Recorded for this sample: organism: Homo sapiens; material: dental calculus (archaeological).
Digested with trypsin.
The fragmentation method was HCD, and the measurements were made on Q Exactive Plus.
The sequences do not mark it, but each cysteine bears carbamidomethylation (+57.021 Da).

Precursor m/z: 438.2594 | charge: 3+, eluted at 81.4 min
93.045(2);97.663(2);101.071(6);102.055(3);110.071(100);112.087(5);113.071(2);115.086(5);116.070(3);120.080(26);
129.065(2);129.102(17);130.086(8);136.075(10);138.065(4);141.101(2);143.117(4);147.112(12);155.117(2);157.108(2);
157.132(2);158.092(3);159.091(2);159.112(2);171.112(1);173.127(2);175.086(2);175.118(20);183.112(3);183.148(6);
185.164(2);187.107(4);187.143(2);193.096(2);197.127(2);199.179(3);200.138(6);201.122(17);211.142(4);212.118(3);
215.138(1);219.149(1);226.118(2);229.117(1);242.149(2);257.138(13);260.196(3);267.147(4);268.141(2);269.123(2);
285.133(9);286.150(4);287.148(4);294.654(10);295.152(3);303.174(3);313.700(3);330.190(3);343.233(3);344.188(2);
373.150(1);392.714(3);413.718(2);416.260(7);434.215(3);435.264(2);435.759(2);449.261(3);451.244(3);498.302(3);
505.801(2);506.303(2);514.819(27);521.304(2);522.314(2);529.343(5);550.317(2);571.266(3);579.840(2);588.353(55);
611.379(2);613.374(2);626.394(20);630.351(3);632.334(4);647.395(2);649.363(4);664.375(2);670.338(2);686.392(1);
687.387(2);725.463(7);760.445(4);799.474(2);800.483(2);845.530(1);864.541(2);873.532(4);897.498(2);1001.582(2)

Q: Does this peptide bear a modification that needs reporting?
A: The answer is no.

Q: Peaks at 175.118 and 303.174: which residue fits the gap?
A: The gap equals 128.056 and corresponds to glutamine (Q), which has a residue mass of 128.059.

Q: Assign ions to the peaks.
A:
175.118 → y1
303.174 → y2
416.260 → y3
529.343 → y4
626.394 → y5
313.700 → y5^2
725.463 → y6
514.819 → y8^2
588.353 → y9^2
285.133 → b2
294.654 → b4^2
344.188 → b5^2
392.714 → b6^2
897.498 → b7
449.261 → b7^2
505.801 → b8^2
157.108 → y1-H2O
158.092 → y1-NH3
286.150 → y2-NH3
864.541 → y7-NH3
506.303 → y8-NH3^2
579.840 → y9-NH3^2
670.338 → b5-NH3
257.138 → a2
183.148 → int(PL-CO)
197.127 → int(VP)
211.142 → int(PL)
242.149 → int(IQ)
451.244 → int(FFR)
101.071 → imm(Q)
110.071 → imm(H)
112.087 → imm(R-NH3)
120.080 → imm(F)

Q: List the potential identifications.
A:
1. HFFRVPLIQR (99%)

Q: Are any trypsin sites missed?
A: 1, namely after R4.

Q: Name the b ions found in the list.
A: b2, b4, b5, b6, b7 and b8.